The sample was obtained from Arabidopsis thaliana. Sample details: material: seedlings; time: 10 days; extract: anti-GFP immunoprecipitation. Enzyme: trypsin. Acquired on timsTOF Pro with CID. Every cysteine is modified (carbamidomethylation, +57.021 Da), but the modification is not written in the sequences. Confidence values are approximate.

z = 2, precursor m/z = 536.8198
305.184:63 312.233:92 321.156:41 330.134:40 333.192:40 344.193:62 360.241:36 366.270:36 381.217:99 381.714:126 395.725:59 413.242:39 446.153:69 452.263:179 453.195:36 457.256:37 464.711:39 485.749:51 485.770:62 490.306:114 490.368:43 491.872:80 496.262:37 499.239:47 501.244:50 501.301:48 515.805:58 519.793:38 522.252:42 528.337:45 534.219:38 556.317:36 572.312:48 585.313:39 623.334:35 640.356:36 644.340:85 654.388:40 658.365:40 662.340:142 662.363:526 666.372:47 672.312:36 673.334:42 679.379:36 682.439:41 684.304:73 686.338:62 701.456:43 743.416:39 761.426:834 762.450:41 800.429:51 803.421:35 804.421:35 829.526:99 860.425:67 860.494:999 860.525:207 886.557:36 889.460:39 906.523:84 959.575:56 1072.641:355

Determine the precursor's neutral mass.
Evaluating 2 × (m/z − 1.00728) gives 1071.625 Da.

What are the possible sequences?
IVVVGDKGTGK
Match probability: 98%

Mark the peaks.
305.184 is y3 | 490.306 is y5 | 662.363 is y7 | 761.426 is y8 | 381.217 is y8²⁺ | 860.494 is y9 | 959.575 is y10 | 312.233 is b3 | 344.193 is y4-H2O | 644.340 is y7-H2O | 743.416 is y8-H2O

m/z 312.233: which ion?
At m/z 312.233: b3, corresponding to the first 3 residues (IVV), charge 1+.